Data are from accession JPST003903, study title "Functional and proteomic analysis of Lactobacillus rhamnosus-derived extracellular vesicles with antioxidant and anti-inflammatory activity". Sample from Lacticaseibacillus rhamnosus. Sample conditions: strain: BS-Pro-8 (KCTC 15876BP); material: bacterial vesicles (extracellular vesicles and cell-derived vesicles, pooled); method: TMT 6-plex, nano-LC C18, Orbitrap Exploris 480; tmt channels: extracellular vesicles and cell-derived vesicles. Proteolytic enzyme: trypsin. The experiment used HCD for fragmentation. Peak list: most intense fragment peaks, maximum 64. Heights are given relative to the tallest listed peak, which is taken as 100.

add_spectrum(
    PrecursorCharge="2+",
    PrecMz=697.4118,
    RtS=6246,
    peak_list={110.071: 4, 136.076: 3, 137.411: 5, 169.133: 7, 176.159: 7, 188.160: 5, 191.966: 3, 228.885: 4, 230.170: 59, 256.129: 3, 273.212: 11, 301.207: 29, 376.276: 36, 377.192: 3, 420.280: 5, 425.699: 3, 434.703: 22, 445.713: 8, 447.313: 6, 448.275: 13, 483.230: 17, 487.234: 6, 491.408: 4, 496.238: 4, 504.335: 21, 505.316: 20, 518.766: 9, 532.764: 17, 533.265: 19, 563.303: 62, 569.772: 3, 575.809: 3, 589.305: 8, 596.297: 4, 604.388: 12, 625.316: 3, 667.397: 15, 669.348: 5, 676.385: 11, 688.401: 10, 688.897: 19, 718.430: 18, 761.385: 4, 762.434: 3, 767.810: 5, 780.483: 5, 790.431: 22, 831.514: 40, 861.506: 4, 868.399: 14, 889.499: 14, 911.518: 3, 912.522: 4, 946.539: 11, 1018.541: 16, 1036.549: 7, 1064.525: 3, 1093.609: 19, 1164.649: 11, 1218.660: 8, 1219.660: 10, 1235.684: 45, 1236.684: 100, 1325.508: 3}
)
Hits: {"[+229.1629]-AFDLNVEK[+229.1629]": "secure"}
Molecular formula: C58[13C]8H106N12[15N]2O18; Calculated mass: 1392.8019 Da; Precursor error: +5.2 ppm; Share of listed intensity explained: 49%; Cleavages seen: 7 of 7; Protein match: Beta-glucuronidase (uidA, A0A7Y7QF62); Position in protein: 310-317; Taxon: Lacticaseibacillus rhamnosus; Neutral mass: 1392.809 Da; Residues whose order the peaks leave open: none
Fragment annotation:
376.28	y1
505.32	y2
604.39	y3
718.43	y4
831.51	y5
946.54	y6
1093.61	y7
301.21	b1
448.28	b2
563.30	b3
676.39	b4
790.43	b5
889.50	b6
1018.54	b7
273.21	a1
420.28	a2
762.43	a5
861.51	a6
688.40	p-H2O++
688.90	p-NH3++
230.17	cleaved tag
Another precursor seems to contribute: [+229.1629]-EHEQDPVIMLYGAK[+229.1629] (3+), giving y2 447.31, y3 504.34, b3 625.32, y4 667.40, y5 780.48, b5 868.40, y6 911.52, b7 1064.53